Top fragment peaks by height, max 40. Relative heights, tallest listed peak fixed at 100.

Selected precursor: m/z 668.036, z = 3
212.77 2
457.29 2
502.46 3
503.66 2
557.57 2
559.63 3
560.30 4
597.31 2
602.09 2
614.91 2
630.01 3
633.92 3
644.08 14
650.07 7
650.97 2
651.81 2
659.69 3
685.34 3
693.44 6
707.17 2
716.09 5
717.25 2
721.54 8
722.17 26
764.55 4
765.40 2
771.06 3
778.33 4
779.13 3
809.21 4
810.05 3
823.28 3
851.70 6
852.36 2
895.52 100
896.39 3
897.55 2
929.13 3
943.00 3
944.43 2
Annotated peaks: y11++ = 644.08 | y12++ +V = 693.44 | y13++ +G = 722.17 | y14++ +I = 778.33 | y16++ +SF = 895.52 | b5 = 560.30
Sequences that fit:
1) VISFIGVGDNLIHDSIFR [very likely, 90%]
Elemental formula: C92H144N24O26 | Matched intensity: 61% | Bonds covered: 5 of 17 | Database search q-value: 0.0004 | Protein match: Poly-gamma-glutamate synthesis protein (Capsule biosynthesis protein) (C8U37_12524, A0A2T5IAT9) | Location: 90-107 | Species: Trichococcus patagoniensis | Order taken from the database: V1-I2, S3-F4, G8-R18

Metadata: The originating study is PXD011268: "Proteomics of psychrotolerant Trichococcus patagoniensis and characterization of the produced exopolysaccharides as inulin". Sample: Trichococcus patagoniensis. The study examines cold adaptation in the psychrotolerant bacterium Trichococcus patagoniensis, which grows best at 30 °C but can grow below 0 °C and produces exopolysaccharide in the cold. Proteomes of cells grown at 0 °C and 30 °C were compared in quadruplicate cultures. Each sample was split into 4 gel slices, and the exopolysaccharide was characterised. Recorded for this sample: strain: DSM 18806T; material: cells; treatment: growth at 0 °C; extract: French press lysate, in-gel tryptic digest; fraction: gel slice b. The digesting enzyme was trypsin. Fragment spectra were generated by CID and measured on LTQ Orbitrap. Fragments were measured at unit resolution, so match them within 0.5 m/z.